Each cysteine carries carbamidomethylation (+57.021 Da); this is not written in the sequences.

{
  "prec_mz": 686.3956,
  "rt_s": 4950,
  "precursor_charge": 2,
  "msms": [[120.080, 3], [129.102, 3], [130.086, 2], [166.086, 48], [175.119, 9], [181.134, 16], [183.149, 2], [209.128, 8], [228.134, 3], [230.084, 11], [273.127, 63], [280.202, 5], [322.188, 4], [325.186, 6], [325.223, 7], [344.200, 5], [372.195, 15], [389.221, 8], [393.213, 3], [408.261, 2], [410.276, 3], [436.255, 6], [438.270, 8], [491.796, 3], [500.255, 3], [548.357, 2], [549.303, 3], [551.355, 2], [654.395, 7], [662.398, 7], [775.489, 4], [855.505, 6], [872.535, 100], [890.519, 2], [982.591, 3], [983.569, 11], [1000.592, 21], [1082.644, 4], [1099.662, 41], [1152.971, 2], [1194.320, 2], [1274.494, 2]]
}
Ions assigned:
y1 +R: 175.119
y2 +F: 322.188
y4 +LI: 548.357
y5 +N: 662.398
y6 +I: 775.489
y7 +P: 872.535
y8 +Q: 1000.592
y9 +V: 1099.662
b2 +(+42.01)-VM: 273.127
b3 +V: 372.195
b4 +Q: 500.255
y7-NH3: 855.505
y8-NH3: 983.569
y9-NH3: 1082.644
a3: 344.200
int VQ: 228.134
int VQP: 325.186
int VQPI: 438.270
int PINLI: 551.355
imm. F: 120.080
Best hit: (+42.01)-VMVQPINLIFR
Chance of being right: 0.99
Alternatives: nothing close
Mods: acetylation on the N-terminus; Chemical formula: C64H106N16O15S; Monoisotopic mass: 1370.7744 Da; Precursor mass error: +1.6 ppm; Share of listed intensity explained: 68%; Observed mass: 1370.777 Da; Order taken from the database: V1-M2

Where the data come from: Organism of origin: Homo sapiens. Sample conditions: clinical group: histologically normal; time: adult; material: CD8+ T cells; extract: SDS-PAGE gel protein fractionation; method: gel fractionation, LTQ Orbitrap Elite; fraction: 23. The protease used was trypsin. For these spectra the fragmentation method was HCD.